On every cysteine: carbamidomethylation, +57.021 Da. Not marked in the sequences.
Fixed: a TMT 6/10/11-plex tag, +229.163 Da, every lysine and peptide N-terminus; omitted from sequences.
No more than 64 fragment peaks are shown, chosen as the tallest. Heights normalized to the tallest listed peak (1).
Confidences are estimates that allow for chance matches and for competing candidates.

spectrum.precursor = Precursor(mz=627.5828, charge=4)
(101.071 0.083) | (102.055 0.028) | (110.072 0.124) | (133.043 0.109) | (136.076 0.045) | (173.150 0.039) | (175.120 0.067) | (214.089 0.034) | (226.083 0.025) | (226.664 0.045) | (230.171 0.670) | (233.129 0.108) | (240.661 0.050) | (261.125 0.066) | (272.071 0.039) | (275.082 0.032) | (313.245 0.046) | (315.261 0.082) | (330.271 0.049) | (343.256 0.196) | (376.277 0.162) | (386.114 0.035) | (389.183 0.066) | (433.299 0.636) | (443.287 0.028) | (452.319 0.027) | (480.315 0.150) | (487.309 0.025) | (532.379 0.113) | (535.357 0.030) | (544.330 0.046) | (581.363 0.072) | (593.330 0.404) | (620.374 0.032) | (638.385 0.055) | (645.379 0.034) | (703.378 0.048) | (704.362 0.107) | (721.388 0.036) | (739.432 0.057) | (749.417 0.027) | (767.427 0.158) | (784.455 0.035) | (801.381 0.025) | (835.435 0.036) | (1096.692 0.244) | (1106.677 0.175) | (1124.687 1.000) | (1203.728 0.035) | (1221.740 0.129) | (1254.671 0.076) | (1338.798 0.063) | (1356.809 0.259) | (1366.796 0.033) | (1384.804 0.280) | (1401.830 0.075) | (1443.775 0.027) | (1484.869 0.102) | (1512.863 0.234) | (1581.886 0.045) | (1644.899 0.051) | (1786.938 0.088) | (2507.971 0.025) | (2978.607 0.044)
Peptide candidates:
#1 IHTGEKPYQCNQCGK 99%
Mods: only the fixed ones; Bond coverage: 14 of 14; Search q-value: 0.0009; Measured neutral mass: 2506.302 Da
Fragment annotation:
- b6, 1124.69
- tag ion, 230.17
- y2, 433.30
- y3, 593.33
- b8, 1384.80
- a8, 1356.81
- a6, 1096.69
- b9, 1512.86
- b1, 343.26
- b6-H2O, 1106.68
- y1, 376.28
- b5, 767.43
- b2, 480.32
- b7, 1221.74
- imm. H, 110.07
- imm. C(cam), 133.04
- int. PY-CO, 233.13
- y4-NH3, 704.36
- a9, 1484.87
- b11, 1786.94
- imm. Q, 101.07
- a1, 315.26
- b3, 581.36
- int. PYQ, 389.18
- int. PY, 261.13
- a5, 739.43
- b4, 638.39
- b2++, 240.66
- y4-H2O, 703.38
- int. GEK, 544.33
- imm. Y, 136.08
- y4, 721.39
- y5, 835.44
- b7-H2O, 1203.73
- int. TGEK, 645.38
- b8-H2O, 1366.80
- b4-H2O, 620.37
- int. CN, 275.08
- imm. E, 102.06
- b5-H2O, 749.42
- a2, 452.32
- int. EK, 487.31

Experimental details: The sample is from Homo sapiens. Sample details: strain: iPSC line with NKX2-1 GFP and SFTPC tdTomato reporters; material: iPSC-derived alveolar epithelial type 2 cells; genotype: doxycycline-inducible KRAS G12D in AAVS1; extract: whole proteome; tmt mix: doxycycline vs vehicle. Digestion was done with trypsin. The data come from Q Exactive HF-X. These are deconvoluted peaks, so an ion of higher charge, the precursor included, can appear at its 1+ m/z.